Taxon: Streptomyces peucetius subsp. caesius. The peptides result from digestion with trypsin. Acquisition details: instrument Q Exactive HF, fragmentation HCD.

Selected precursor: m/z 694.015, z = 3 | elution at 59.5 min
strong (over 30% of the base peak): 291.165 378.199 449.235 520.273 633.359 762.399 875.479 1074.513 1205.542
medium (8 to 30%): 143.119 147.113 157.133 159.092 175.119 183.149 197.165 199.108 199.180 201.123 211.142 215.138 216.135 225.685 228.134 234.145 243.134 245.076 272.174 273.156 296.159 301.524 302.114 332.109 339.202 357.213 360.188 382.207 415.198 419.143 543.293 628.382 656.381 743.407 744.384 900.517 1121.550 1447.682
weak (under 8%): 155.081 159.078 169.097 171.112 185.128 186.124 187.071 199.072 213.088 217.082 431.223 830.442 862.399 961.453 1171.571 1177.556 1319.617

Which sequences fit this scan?
  KIDWISSEDMLELAASGSK 0.99

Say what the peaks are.
y1 (147.113) | y2 (234.145) | y3 (291.165) | y4 (378.199) | y5 (449.235) | y6 (520.273) | y7 (633.359) | y8 (762.399) | y9 (875.479) | y11 (1121.550) | b3 (357.213) | b4 (543.293) | b5 (656.381) | b6 (743.407) | b7 (830.442) | b9 (1074.513) | b10 (1205.542) | b12 (1447.682) | y2-H2O (216.135) | y3-H2O (273.156) | y4-H2O (360.188) | y5-H2O (431.223) | y8-H2O (744.384) | y13-H2O (1319.617) | b3-H2O (339.202) | a5 (628.382) | a10 (1177.556) | internal LA-CO (157.133) | internal AS (159.078) | internal LA (185.128) | internal SE-H2O (199.072) | internal IS (201.123) | internal LE-CO (215.138) | internal SE (217.082) | internal LE (243.134) | internal ED (245.076) | internal DW (302.114) | internal SED (332.109) | internal IDW (415.198) | internal SSED (419.143) | immonium W (159.092)

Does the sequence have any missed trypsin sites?
Yes, 1: after K1.

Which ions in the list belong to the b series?
b3, b4, b5, b6, b7, b9, b10 and b12.